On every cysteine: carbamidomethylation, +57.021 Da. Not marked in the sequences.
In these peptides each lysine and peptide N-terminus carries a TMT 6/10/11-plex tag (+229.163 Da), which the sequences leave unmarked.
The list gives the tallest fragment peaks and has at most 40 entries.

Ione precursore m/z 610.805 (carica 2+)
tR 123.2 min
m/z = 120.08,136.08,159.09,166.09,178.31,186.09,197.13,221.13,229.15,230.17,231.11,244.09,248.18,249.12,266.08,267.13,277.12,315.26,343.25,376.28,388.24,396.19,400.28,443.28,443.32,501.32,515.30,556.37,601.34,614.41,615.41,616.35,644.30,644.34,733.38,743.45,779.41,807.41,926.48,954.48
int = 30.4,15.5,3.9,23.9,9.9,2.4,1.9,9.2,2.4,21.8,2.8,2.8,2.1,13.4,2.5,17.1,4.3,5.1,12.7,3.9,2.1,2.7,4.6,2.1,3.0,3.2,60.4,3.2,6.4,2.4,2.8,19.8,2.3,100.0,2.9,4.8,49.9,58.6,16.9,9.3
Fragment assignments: imm. F (120.08), imm. Y (136.08), y(1)+ (166.09), intact tag (230.17), y(2)-H2O+ (249.12), y(2)+ (267.13), a(1)+ (315.26), b(1)+ (343.25), y(3)-H2O+ (396.19), b(2)+ (400.28), b(3)+ (515.30), a(4)+ (616.35), b(4)+ (644.34), a(5)+ (779.41), b(5)+ (807.41), a(6)+ (926.48), b(6)+ (954.48)
Matches:
* IGDEYFTF	0.99
Modifications: only the fixed ones
Calculated monoisotopic mass: 1219.5964 Da
Matched intensity: 85%
Bonds covered: 7 of 7
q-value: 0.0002
Source protein: T-complex protein 1 subunit gamma (Cct3, P80318)
Protein positions: 355-362
Species: Mus musculus
Stretches of unproven order: none

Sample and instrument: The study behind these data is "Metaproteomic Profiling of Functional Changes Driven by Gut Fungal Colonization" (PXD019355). Species: Mus musculus. The peptides result from digestion with trypsin. Recorded with HCD fragmentation (instrument: Orbitrap Fusion Lumos).